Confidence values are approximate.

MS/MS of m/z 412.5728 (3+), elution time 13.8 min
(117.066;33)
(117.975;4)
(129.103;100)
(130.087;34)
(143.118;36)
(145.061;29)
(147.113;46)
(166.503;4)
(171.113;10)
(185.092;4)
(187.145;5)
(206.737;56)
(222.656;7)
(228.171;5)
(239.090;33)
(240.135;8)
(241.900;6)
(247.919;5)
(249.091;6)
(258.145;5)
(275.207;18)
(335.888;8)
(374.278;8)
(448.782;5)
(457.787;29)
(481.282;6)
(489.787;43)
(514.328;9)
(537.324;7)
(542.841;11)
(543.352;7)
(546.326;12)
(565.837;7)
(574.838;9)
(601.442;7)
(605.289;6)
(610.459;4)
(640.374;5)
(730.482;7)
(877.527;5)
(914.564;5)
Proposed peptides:
  SGLTM[Oxidation]EKVVKK, probability 0.99
Theoretical neutral mass: 1234.6955 Da | Intensity explained: 75% | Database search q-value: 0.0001 | Organism: Pyrococcus furiosus | Stretches of unproven order: K7-V8
Annotated peaks: a2 at 117.066 | y1-H2O at 129.103 | y1-NH3 at 130.087 | internal-GL-CO at 143.118 | b2 at 145.061 | y1 at 147.113 | internal-GL at 171.113 | internal-KV at 228.171 | b3-H2O at 240.135 | internal-TM[Oxidation] at 249.091 | b3 at 258.145 | y2 at 275.207 | y3 at 374.278 | y8-CH4SO²⁺ at 457.787 | y8²⁺ at 489.787 | y9-CH4SO²⁺ at 514.328 | y9-H2O²⁺ at 537.324 | y10-CH4SO²⁺ at 542.841 | y9²⁺ at 546.326 | y10-H2O²⁺ at 565.837 | y10²⁺ at 574.838 | y5 at 601.442 | y6 at 730.482 | y7 at 877.527 | y8-CH4SO at 914.564

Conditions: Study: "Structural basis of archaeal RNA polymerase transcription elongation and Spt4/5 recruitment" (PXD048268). Taxon: Pyrococcus furiosus. Proteolysis: trypsin. The spectra were recorded on Q Exactive HF.